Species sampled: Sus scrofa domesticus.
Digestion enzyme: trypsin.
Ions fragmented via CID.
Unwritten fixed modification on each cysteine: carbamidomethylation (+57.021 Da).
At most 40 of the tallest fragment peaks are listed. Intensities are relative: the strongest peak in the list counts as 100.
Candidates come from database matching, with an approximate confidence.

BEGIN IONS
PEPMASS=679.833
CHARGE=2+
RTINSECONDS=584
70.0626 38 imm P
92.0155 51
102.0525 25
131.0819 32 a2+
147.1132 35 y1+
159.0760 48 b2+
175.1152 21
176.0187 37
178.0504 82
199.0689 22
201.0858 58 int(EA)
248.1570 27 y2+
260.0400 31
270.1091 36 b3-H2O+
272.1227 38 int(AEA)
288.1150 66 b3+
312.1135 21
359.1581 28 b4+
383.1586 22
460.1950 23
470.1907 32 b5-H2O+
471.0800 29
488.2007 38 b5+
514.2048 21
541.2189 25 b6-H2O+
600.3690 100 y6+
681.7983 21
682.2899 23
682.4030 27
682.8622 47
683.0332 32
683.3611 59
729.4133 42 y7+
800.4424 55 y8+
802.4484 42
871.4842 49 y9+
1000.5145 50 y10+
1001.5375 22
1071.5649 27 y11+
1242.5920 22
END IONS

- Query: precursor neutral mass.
  1357.651 Da, the result of (m/z minus 1.00728) times 2.

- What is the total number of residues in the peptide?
  14 residues in total.

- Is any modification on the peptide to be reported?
  None.

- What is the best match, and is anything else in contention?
  ASEAEAAEPAALTK
Assignment confidence: 99%

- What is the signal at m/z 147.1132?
  The signal at m/z 147.1132 corresponds to y1+, namely the last residue (K), charge 1+.

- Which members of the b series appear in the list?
  b2, b3, b4 and b5.

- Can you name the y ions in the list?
  y1, y2, y6, y7, y8, y9, y10 and y11.